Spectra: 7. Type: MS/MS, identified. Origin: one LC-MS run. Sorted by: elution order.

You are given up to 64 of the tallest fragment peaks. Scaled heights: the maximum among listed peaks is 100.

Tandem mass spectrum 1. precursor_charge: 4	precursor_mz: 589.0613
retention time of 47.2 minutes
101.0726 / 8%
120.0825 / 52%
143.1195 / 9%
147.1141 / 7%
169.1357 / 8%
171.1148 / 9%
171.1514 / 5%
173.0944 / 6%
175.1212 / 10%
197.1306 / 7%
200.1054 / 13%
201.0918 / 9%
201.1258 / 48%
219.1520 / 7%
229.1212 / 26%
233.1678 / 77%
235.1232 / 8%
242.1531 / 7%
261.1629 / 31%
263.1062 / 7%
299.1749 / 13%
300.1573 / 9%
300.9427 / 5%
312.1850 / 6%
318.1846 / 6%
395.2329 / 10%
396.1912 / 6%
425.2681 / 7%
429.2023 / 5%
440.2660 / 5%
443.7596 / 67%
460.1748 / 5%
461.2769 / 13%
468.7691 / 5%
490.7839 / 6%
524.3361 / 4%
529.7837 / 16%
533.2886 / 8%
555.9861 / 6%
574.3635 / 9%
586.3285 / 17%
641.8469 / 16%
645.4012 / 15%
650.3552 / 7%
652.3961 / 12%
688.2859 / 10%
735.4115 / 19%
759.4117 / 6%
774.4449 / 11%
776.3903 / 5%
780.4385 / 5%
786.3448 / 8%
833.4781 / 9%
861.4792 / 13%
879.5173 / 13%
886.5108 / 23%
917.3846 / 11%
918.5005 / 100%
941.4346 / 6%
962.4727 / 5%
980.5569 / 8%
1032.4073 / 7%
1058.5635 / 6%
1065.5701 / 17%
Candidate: DLAESGDPVGLQIGDPHQVIHR, 99%
PTMs: none
Error: +14.4 ppm
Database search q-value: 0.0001
Fragment annotation:
101.0726 / 8% [imm. Q]
120.0825 / 52% [none]
143.1195 / 9% [none]
147.1141 / 7% [none]
169.1357 / 8% [none]
171.1148 / 9% [none]
171.1514 / 5% [none]
173.0944 / 6% [none]
175.1212 / 10% [y(1)]
197.1306 / 7% [none]
200.1054 / 13% [none]
201.0918 / 9% [none]
201.1258 / 48% [a(2)]
219.1520 / 7% [none]
229.1212 / 26% [b(2)]
233.1678 / 77% [none]
235.1232 / 8% [none]
242.1531 / 7% [none]
261.1629 / 31% [none]
263.1062 / 7% [none]
299.1749 / 13% [GLQ internal]
300.1573 / 9% [b(3)]
300.9427 / 5% [none]
312.1850 / 6% [y(2)]
318.1846 / 6% [y(5)-17^2]
395.2329 / 10% [y(6)^2]
396.1912 / 6% [none]
425.2681 / 7% [y(3)]
429.2023 / 5% [b(4)]
440.2660 / 5% [none]
443.7596 / 67% [y(7)^2]
460.1748 / 5% [none]
461.2769 / 13% [none]
468.7691 / 5% [none]
490.7839 / 6% [none]
524.3361 / 4% [y(4)]
529.7837 / 16% [y(9)^2]
533.2886 / 8% [none]
555.9861 / 6% [y(15)^3]
574.3635 / 9% [none]
586.3285 / 17% [y(10)^2]
641.8469 / 16% [y(11)-17^2]
645.4012 / 15% [none]
650.3552 / 7% [y(11)^2]
652.3961 / 12% [y(5)]
688.2859 / 10% [b(7)]
735.4115 / 19% [y(13)^2]
759.4117 / 6% [none]
774.4449 / 11% [none]
776.3903 / 5% [none]
780.4385 / 5% [none]
786.3448 / 8% [none]
833.4781 / 9% [y(15)^2]
861.4792 / 13% [none]
879.5173 / 13% [none]
886.5108 / 23% [y(7)]
917.3846 / 11% [none]
918.5005 / 100% [none]
941.4346 / 6% [b(10)]
962.4727 / 5% [none]
980.5569 / 8% [none]
1032.4073 / 7% [none]
1058.5635 / 6% [y(9)]
1065.5701 / 17% [none]
Probably co-isolated: LFGSEALSQVK, charge 2, m/z 589.83; its peaks: y(1) 147.1141, b(2) 261.1629, y(4) 461.2769, y(5) 574.3635, y(6) 645.4012, y(7) 774.4449, y(8) 861.4792, y(9) 918.5005, y(10) 1065.5701

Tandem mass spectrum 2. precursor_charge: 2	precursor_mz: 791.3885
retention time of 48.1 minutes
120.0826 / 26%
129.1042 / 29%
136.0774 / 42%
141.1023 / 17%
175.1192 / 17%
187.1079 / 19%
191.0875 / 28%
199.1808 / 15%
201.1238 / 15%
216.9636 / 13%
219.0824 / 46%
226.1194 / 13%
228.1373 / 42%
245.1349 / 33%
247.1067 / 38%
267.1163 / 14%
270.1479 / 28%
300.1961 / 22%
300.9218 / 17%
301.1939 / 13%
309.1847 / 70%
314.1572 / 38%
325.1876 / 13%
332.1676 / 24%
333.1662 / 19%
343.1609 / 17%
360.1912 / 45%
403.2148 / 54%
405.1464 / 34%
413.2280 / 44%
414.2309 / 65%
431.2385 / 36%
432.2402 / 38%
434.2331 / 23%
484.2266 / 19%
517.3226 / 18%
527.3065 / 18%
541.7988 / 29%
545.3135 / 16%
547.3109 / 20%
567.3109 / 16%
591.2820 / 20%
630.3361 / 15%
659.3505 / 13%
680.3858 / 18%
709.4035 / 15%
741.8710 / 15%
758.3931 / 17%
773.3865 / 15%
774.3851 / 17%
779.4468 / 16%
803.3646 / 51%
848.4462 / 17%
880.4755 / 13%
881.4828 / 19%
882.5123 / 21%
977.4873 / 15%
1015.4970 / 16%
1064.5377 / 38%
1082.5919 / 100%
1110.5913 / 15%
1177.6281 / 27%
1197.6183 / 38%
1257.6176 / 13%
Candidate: M[Oxidation]AGELSEGMILSAEK, 90%
PTMs: oxidation on M1
Error: +12.5 ppm
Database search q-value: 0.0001
Fragment annotation:
120.0826 / 26% [none]
129.1042 / 29% [y(1)-18]
136.0774 / 42% [none]
141.1023 / 17% [none]
175.1192 / 17% [none]
187.1079 / 19% [none]
191.0875 / 28% [a(2)]
199.1808 / 15% [none]
201.1238 / 15% [none]
216.9636 / 13% [none]
219.0824 / 46% [b(2)]
226.1194 / 13% [none]
228.1373 / 42% [none]
245.1349 / 33% [none]
247.1067 / 38% [none]
267.1163 / 14% [none]
270.1479 / 28% [none]
300.1961 / 22% [none]
300.9218 / 17% [none]
301.1939 / 13% [none]
309.1847 / 70% [none]
314.1572 / 38% [none]
325.1876 / 13% [none]
332.1676 / 24% [none]
333.1662 / 19% [none]
343.1609 / 17% [none]
360.1912 / 45% [none]
403.2148 / 54% [none]
405.1464 / 34% [b(4)]
413.2280 / 44% [none]
414.2309 / 65% [none]
431.2385 / 36% [none]
432.2402 / 38% [none]
434.2331 / 23% [y(4)]
484.2266 / 19% [none]
517.3226 / 18% [none]
527.3065 / 18% [none]
541.7988 / 29% [none]
545.3135 / 16% [none]
547.3109 / 20% [y(5)]
567.3109 / 16% [none]
591.2820 / 20% [none]
630.3361 / 15% [none]
659.3505 / 13% [none]
680.3858 / 18% [none]
709.4035 / 15% [none]
741.8710 / 15% [none]
758.3931 / 17% [none]
773.3865 / 15% [none]
774.3851 / 17% [none]
779.4468 / 16% [none]
803.3646 / 51% [none]
848.4462 / 17% [y(8)]
880.4755 / 13% [none]
881.4828 / 19% [none]
882.5123 / 21% [none]
977.4873 / 15% [y(9)]
1015.4970 / 16% [none]
1064.5377 / 38% [y(10)]
1082.5919 / 100% [none]
1110.5913 / 15% [none]
1177.6281 / 27% [y(11)]
1197.6183 / 38% [none]
1257.6176 / 13% [none]

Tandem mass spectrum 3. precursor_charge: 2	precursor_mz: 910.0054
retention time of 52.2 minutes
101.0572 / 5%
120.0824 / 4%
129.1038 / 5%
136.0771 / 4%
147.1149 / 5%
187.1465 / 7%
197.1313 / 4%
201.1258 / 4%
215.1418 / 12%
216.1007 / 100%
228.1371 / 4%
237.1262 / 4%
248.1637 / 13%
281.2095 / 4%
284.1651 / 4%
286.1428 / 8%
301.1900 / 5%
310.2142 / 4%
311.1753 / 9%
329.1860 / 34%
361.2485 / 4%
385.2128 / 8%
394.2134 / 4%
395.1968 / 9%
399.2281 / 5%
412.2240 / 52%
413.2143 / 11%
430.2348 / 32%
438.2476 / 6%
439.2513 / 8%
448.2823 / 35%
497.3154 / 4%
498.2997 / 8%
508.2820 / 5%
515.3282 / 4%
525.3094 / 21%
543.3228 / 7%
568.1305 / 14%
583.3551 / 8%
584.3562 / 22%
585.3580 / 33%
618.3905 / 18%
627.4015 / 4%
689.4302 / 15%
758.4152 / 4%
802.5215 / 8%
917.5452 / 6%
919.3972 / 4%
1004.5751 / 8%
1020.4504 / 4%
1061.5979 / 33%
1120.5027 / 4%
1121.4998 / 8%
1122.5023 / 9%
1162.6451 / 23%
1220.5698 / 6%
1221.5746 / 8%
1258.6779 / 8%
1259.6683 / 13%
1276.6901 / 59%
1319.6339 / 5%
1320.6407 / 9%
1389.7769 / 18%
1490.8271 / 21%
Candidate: TNITINTGSDIAGISITK, 99%
PTMs: none
Error: +12.5 ppm
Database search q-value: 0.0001
Fragment annotation:
101.0572 / 5% [none]
120.0824 / 4% [none]
129.1038 / 5% [y(1)-18]
136.0771 / 4% [none]
147.1149 / 5% [y(1)]
187.1465 / 7% [IT-28 internal]
197.1313 / 4% [IT-18 internal]
201.1258 / 4% [IS internal]
215.1418 / 12% [IT internal]
216.1007 / 100% [b(2)]
228.1371 / 4% [NI internal]
237.1262 / 4% [none]
248.1637 / 13% [y(2)]
281.2095 / 4% [none]
284.1651 / 4% [none]
286.1428 / 8% [none]
301.1900 / 5% [a(3)]
310.2142 / 4% [none]
311.1753 / 9% [b(3)-18]
329.1860 / 34% [b(3)]
361.2485 / 4% [y(3)]
385.2128 / 8% [none]
394.2134 / 4% [none]
395.1968 / 9% [none]
399.2281 / 5% [none]
412.2240 / 52% [b(4)-18]
413.2143 / 11% [none]
430.2348 / 32% [b(4)]
438.2476 / 6% [none]
439.2513 / 8% [none]
448.2823 / 35% [y(4)]
497.3154 / 4% [none]
498.2997 / 8% [none]
508.2820 / 5% [none]
515.3282 / 4% [a(5)]
525.3094 / 21% [b(5)-18]
543.3228 / 7% [b(5)]
568.1305 / 14% [none]
583.3551 / 8% [none]
584.3562 / 22% [none]
585.3580 / 33% [none]
618.3905 / 18% [y(6)]
627.4015 / 4% [none]
689.4302 / 15% [y(7)]
758.4152 / 4% [b(7)]
802.5215 / 8% [y(8)]
917.5452 / 6% [y(9)]
919.3972 / 4% [none]
1004.5751 / 8% [y(10)]
1020.4504 / 4% [none]
1061.5979 / 33% [y(11)]
1120.5027 / 4% [none]
1121.4998 / 8% [none]
1122.5023 / 9% [none]
1162.6451 / 23% [y(12)]
1220.5698 / 6% [none]
1221.5746 / 8% [none]
1258.6779 / 8% [y(13)-18]
1259.6683 / 13% [y(13)-17]
1276.6901 / 59% [y(13)]
1319.6339 / 5% [none]
1320.6407 / 9% [none]
1389.7769 / 18% [y(14)]
1490.8271 / 21% [y(15)]
Probably co-isolated: GLDIVVVTTAQNDEEGR, charge 2, m/z 908.46; its peaks: b(3) 286.1428, b(4) 399.2281, b(5) 498.2997, y(10) 1120.5027

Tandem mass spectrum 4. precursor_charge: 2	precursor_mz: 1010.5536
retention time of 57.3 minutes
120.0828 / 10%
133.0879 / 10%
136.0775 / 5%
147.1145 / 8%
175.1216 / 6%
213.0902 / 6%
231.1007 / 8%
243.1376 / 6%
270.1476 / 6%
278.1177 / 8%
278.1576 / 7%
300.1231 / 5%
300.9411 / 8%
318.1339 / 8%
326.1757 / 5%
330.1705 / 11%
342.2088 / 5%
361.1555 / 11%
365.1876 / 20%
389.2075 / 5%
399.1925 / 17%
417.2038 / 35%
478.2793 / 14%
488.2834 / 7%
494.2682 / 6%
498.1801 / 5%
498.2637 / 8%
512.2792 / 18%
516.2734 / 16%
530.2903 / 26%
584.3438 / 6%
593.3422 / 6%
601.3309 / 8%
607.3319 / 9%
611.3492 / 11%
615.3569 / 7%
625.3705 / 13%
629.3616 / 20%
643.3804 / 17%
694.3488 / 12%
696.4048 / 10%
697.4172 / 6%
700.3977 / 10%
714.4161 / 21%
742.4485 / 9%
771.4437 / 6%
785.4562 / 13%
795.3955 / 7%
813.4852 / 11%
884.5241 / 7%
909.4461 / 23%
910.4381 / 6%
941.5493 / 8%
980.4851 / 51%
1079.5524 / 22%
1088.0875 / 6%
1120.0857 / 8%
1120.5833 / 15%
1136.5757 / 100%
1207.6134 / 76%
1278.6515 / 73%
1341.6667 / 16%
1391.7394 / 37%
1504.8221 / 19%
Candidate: VSTEVLLAAGVANTSELSMK, 99%
PTMs: none
Error: +18.2 ppm
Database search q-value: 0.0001
Fragment annotation:
120.0828 / 10% [none]
133.0879 / 10% [none]
136.0775 / 5% [none]
147.1145 / 8% [y(1)]
175.1216 / 6% [none]
213.0902 / 6% [TE-18 internal]
231.1007 / 8% [TE internal]
243.1376 / 6% [EL internal]
270.1476 / 6% [b(3)-18]
278.1177 / 8% [none]
278.1576 / 7% [y(2)]
300.1231 / 5% [STE-18 internal]
300.9411 / 8% [none]
318.1339 / 8% [STE internal]
326.1757 / 5% [none]
330.1705 / 11% [TEV internal]
342.2088 / 5% [EVL internal]
361.1555 / 11% [none]
365.1876 / 20% [y(3)]
389.2075 / 5% [a(4)]
399.1925 / 17% [b(4)-18]
417.2038 / 35% [b(4)]
478.2793 / 14% [y(4)]
488.2834 / 7% [none]
494.2682 / 6% [none]
498.1801 / 5% [none]
498.2637 / 8% [b(5)-18]
512.2792 / 18% [none]
516.2734 / 16% [b(5)]
530.2903 / 26% [none]
584.3438 / 6% [none]
593.3422 / 6% [none]
601.3309 / 8% [none]
607.3319 / 9% [none]
611.3492 / 11% [b(6)-18]
615.3569 / 7% [none]
625.3705 / 13% [none]
629.3616 / 20% [b(6)]
643.3804 / 17% [none]
694.3488 / 12% [y(6)]
696.4048 / 10% [none]
697.4172 / 6% [none]
700.3977 / 10% [none]
714.4161 / 21% [none]
742.4485 / 9% [b(7)]
771.4437 / 6% [none]
785.4562 / 13% [none]
795.3955 / 7% [y(7)]
813.4852 / 11% [b(8)]
884.5241 / 7% [b(9)]
909.4461 / 23% [y(8)]
910.4381 / 6% [none]
941.5493 / 8% [b(10)]
980.4851 / 51% [y(9)]
1079.5524 / 22% [y(10)]
1088.0875 / 6% [none]
1120.0857 / 8% [none]
1120.5833 / 15% [none]
1136.5757 / 100% [y(11)]
1207.6134 / 76% [y(12)]
1278.6515 / 73% [y(13)]
1341.6667 / 16% [none]
1391.7394 / 37% [y(14)]
1504.8221 / 19% [y(15)]

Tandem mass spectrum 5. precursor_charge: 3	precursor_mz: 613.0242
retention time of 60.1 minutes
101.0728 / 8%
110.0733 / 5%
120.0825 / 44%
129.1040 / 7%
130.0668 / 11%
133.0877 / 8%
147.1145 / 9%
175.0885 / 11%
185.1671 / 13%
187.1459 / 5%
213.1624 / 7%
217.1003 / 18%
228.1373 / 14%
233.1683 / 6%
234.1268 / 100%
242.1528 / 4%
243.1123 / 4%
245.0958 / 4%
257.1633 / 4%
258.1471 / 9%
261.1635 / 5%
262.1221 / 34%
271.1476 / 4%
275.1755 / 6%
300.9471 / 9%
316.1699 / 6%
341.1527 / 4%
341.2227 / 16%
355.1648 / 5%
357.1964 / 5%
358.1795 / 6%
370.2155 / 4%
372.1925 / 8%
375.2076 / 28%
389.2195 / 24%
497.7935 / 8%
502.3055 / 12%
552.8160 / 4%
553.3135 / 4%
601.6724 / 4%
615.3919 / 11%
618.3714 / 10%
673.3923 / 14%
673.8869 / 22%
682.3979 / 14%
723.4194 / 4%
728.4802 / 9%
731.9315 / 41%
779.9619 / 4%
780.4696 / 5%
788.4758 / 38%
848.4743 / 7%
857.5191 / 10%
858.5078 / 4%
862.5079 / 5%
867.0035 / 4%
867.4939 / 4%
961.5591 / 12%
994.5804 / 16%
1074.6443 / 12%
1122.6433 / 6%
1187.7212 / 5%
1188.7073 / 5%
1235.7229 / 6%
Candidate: NFLVQLQHELLINQK, 99%
PTMs: none
Error: +13.6 ppm
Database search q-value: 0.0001
Fragment annotation:
101.0728 / 8% [imm. Q]
110.0733 / 5% [imm. H]
120.0825 / 44% [imm. F]
129.1040 / 7% [y(1)-18]
130.0668 / 11% [none]
133.0877 / 8% [none]
147.1145 / 9% [y(1)]
175.0885 / 11% [none]
185.1671 / 13% [LV-28 internal]
187.1459 / 5% [none]
213.1624 / 7% [LV internal]
217.1003 / 18% [none]
228.1373 / 14% [VQ internal]
233.1683 / 6% [FL-28 internal]
234.1268 / 100% [a(2)]
242.1528 / 4% [QL internal]
243.1123 / 4% [NQ internal]
245.0958 / 4% [b(2)-17]
257.1633 / 4% [y(2)-18]
258.1471 / 9% [y(2)-17]
261.1635 / 5% [FL internal]
262.1221 / 34% [b(2)]
271.1476 / 4% [none]
275.1755 / 6% [y(2)]
300.9471 / 9% [none]
316.1699 / 6% [none]
341.1527 / 4% [none]
341.2227 / 16% [LVQ internal]
355.1648 / 5% [none]
357.1964 / 5% [b(3)-18]
358.1795 / 6% [b(3)-17]
370.2155 / 4% [QLQ internal]
372.1925 / 8% [y(3)-17]
375.2076 / 28% [b(3)]
389.2195 / 24% [y(3)]
497.7935 / 8% [y(8)^2]
502.3055 / 12% [y(4)]
552.8160 / 4% [y(9)-18^2]
553.3135 / 4% [y(9)-17^2]
601.6724 / 4% [none]
615.3919 / 11% [y(5)]
618.3714 / 10% [y(10)^2]
673.3923 / 14% [y(11)-18^2]
673.8869 / 22% [y(11)-17^2]
682.3979 / 14% [y(11)^2]
723.4194 / 4% [y(12)-17^2]
728.4802 / 9% [y(6)]
731.9315 / 41% [y(12)^2]
779.9619 / 4% [y(13)-17^2]
780.4696 / 5% [y(13)-17^2 iso1]
788.4758 / 38% [y(13)^2]
848.4743 / 7% [none]
857.5191 / 10% [y(7)]
858.5078 / 4% [none]
862.5079 / 5% [none]
867.0035 / 4% [none]
867.4939 / 4% [none]
961.5591 / 12% [none]
994.5804 / 16% [y(8)]
1074.6443 / 12% [none]
1122.6433 / 6% [y(9)]
1187.7212 / 5% [none]
1188.7073 / 5% [none]
1235.7229 / 6% [y(10)]

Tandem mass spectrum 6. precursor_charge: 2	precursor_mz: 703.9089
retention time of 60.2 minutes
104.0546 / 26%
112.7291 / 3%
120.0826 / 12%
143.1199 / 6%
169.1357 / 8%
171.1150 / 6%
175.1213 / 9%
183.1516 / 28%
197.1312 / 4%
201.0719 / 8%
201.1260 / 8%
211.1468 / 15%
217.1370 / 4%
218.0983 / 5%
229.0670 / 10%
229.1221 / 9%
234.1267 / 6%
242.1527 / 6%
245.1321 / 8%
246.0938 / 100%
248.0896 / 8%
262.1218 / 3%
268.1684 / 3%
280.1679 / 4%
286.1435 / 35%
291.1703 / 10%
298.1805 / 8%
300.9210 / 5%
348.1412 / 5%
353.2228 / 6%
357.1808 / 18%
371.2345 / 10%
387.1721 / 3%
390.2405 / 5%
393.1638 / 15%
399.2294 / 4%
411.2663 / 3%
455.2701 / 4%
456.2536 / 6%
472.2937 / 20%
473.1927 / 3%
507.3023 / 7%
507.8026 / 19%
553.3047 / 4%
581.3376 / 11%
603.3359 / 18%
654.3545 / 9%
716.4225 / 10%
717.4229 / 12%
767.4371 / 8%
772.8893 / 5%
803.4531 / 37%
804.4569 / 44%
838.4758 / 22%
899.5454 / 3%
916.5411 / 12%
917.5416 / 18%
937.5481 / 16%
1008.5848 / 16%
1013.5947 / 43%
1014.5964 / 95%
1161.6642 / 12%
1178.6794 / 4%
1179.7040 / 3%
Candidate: IDGLAVALTYVSGK, 99%
PTMs: none
Error: +15.3 ppm
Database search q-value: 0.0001
Fragment annotation:
104.0546 / 26% [none]
112.7291 / 3% [none]
120.0826 / 12% [none]
143.1199 / 6% [none]
169.1357 / 8% [none]
171.1150 / 6% [none]
175.1213 / 9% [none]
183.1516 / 28% [none]
197.1312 / 4% [none]
201.0719 / 8% [none]
201.1260 / 8% [a(2)]
211.1468 / 15% [none]
217.1370 / 4% [none]
218.0983 / 5% [none]
229.0670 / 10% [none]
229.1221 / 9% [b(2)]
234.1267 / 6% [none]
242.1527 / 6% [none]
245.1321 / 8% [none]
246.0938 / 100% [none]
248.0896 / 8% [none]
262.1218 / 3% [none]
268.1684 / 3% [none]
280.1679 / 4% [none]
286.1435 / 35% [b(3)]
291.1703 / 10% [y(3)]
298.1805 / 8% [none]
300.9210 / 5% [none]
348.1412 / 5% [none]
353.2228 / 6% [none]
357.1808 / 18% [none]
371.2345 / 10% [a(4)]
387.1721 / 3% [none]
390.2405 / 5% [y(4)]
393.1638 / 15% [none]
399.2294 / 4% [b(4)]
411.2663 / 3% [none]
455.2701 / 4% [none]
456.2536 / 6% [none]
472.2937 / 20% [none]
473.1927 / 3% [none]
507.3023 / 7% [none]
507.8026 / 19% [none]
553.3047 / 4% [y(5)]
581.3376 / 11% [y(12)-17^2]
603.3359 / 18% [none]
654.3545 / 9% [y(6)]
716.4225 / 10% [none]
717.4229 / 12% [none]
767.4371 / 8% [y(7)]
772.8893 / 5% [none]
803.4531 / 37% [none]
804.4569 / 44% [none]
838.4758 / 22% [y(8)]
899.5454 / 3% [none]
916.5411 / 12% [none]
917.5416 / 18% [none]
937.5481 / 16% [y(9)]
1008.5848 / 16% [y(10)]
1013.5947 / 43% [none]
1014.5964 / 95% [none]
1161.6642 / 12% [y(12)-17]
1178.6794 / 4% [none]
1179.7040 / 3% [none]
Probably co-isolated: MNFPISIMPTVR, charge 2, m/z 703.38; its peaks: y(1) 175.1213, b(2) 246.0938, b(3) 393.1638, y(4) 472.2937, y(5) 603.3359, y(6) 716.4225, y(7) 803.4531, y(8) 916.5411, y(9) 1013.5947

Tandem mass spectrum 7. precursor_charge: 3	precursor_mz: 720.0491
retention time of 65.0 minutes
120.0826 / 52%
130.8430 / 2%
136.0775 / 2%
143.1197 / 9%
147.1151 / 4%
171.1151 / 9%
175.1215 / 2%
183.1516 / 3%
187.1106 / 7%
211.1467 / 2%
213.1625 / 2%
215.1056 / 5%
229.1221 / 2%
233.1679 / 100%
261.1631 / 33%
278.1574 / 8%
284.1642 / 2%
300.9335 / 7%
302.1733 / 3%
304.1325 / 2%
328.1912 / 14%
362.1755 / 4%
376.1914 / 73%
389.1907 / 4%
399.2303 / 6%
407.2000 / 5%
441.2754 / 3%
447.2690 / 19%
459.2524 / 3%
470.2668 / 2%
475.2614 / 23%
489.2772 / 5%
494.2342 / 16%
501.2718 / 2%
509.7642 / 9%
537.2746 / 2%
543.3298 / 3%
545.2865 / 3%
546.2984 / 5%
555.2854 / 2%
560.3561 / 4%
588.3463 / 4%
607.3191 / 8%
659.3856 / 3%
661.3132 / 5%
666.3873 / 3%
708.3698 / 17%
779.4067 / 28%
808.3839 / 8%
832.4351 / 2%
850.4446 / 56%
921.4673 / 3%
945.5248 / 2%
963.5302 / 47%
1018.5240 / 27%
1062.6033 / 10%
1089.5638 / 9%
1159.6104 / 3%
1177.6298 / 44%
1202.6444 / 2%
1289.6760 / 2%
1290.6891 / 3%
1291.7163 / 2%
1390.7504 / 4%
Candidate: VASSFYITSLAPLFSDFHR, 99%
PTMs: none
Error: +16.7 ppm
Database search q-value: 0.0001
Fragment annotation:
120.0826 / 52% [imm. F]
130.8430 / 2% [none]
136.0775 / 2% [imm. Y]
143.1197 / 9% [a(2)]
147.1151 / 4% [none]
171.1151 / 9% [b(2)]
175.1215 / 2% [y(1)]
183.1516 / 3% [none]
187.1106 / 7% [none]
211.1467 / 2% [none]
213.1625 / 2% [none]
215.1056 / 5% [none]
229.1221 / 2% [none]
233.1679 / 100% [none]
261.1631 / 33% [none]
278.1574 / 8% [none]
284.1642 / 2% [none]
300.9335 / 7% [none]
302.1733 / 3% [none]
304.1325 / 2% [none]
328.1912 / 14% [none]
362.1755 / 4% [none]
376.1914 / 73% [none]
389.1907 / 4% [none]
399.2303 / 6% [none]
407.2000 / 5% [none]
441.2754 / 3% [none]
447.2690 / 19% [none]
459.2524 / 3% [y(3)]
470.2668 / 2% [none]
475.2614 / 23% [none]
489.2772 / 5% [none]
494.2342 / 16% [none]
501.2718 / 2% [none]
509.7642 / 9% [y(8)^2]
537.2746 / 2% [none]
543.3298 / 3% [none]
545.2865 / 3% [y(9)^2]
546.2984 / 5% [none]
555.2854 / 2% [none]
560.3561 / 4% [none]
588.3463 / 4% [none]
607.3191 / 8% [none]
659.3856 / 3% [none]
661.3132 / 5% [y(5)]
666.3873 / 3% [none]
708.3698 / 17% [none]
779.4067 / 28% [none]
808.3839 / 8% [y(6)]
832.4351 / 2% [none]
850.4446 / 56% [none]
921.4673 / 3% [y(7)]
945.5248 / 2% [none]
963.5302 / 47% [none]
1018.5240 / 27% [y(8)]
1062.6033 / 10% [none]
1089.5638 / 9% [y(9)]
1159.6104 / 3% [none]
1177.6298 / 44% [none]
1202.6444 / 2% [y(10)]
1289.6760 / 2% [y(11)]
1290.6891 / 3% [y(11) iso1]
1291.7163 / 2% [none]
1390.7504 / 4% [none]

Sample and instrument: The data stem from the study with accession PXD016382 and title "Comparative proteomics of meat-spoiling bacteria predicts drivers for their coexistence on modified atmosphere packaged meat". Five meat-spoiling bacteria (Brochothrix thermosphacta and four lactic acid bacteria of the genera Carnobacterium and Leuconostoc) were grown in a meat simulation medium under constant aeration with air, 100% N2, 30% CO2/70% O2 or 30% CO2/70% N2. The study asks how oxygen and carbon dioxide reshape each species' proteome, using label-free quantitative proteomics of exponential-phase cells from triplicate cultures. Protease for the digest: trypsin. The peptide ions were fragmented by HCD; the mass spectrometer was Q Exactive HF-X.